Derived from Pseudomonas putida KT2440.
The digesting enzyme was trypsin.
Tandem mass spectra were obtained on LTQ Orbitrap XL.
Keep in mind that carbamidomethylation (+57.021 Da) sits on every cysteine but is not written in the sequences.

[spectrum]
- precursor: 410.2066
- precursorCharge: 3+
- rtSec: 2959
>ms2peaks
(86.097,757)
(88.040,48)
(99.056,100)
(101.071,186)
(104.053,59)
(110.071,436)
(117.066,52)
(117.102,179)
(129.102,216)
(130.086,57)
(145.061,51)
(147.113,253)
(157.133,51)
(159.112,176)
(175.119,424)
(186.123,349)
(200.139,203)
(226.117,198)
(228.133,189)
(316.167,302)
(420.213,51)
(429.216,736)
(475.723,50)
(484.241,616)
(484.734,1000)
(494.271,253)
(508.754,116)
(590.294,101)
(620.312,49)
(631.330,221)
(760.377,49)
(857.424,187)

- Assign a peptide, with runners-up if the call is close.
  1. GSVQPEHTFAR - 99%

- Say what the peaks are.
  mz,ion
101.071,imm Q
110.071,imm H
117.066,a2
145.061,b2
175.119,y1
200.139,internal-VQ-28
226.117,b3-18
228.133,internal-VQ
316.167,y5(2+)
420.213,y7-18(2+)
429.216,y7(2+)
484.241,y8-18(2+)
484.734,y8-17(2+)
494.271,y4
631.330,y5
760.377,y6
857.424,y7

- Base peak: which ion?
  The ion y8-17(2+) gives the peak at m/z 484.734; it corresponds to the last 8 residues (QPEHTFAR), charge 2+ after loss of ammonia.

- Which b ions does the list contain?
  b2.

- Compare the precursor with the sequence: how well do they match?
  The theoretical value, m/z 410.2072, yields a relative error of -1.4 ppm.

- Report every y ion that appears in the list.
  y1, y4, y5, y6 and y7.